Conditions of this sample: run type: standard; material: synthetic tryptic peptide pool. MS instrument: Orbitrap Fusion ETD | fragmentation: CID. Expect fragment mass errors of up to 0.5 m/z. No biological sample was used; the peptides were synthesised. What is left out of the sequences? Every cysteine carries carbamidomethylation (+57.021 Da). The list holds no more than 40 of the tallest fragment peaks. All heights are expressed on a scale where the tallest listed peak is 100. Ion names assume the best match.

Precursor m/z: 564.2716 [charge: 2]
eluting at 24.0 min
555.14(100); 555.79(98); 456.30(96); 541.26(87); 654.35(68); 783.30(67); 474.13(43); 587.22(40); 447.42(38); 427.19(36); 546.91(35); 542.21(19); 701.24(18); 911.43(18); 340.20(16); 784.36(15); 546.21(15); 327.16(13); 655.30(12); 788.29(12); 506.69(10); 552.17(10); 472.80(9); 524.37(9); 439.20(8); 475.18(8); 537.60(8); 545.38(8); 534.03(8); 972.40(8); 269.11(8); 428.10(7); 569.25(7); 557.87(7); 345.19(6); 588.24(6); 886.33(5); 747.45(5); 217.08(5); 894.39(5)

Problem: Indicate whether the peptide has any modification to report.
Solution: No, nothing to report.

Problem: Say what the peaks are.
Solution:
555.14,prec-H2O++
456.30,y8++
541.26,y5
654.35,y6
783.30,y7
474.13,b4
587.22,b5
427.19,y4
542.21,y5 isotope
701.24,b6
911.43,y8
340.20,y3
784.36,y7 isotope
327.16,b3-H2O
655.30,y6 isotope
788.29,b7
506.69,y9++
475.18,b4 isotope
972.40,b9
269.11,y2
428.10,y4 isotope
569.25,b5-H2O
345.19,b3
588.24,b5 isotope
217.08,b2
894.39,y8-NH3

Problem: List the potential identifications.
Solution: DTQELNSALH (confidence 99%)

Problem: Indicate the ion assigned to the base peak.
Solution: Identity of m/z 555.14: prec-H2O++ - the whole peptide after loss of water.

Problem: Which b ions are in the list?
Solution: b2, b3, b4, b5, b6, b7 and b9.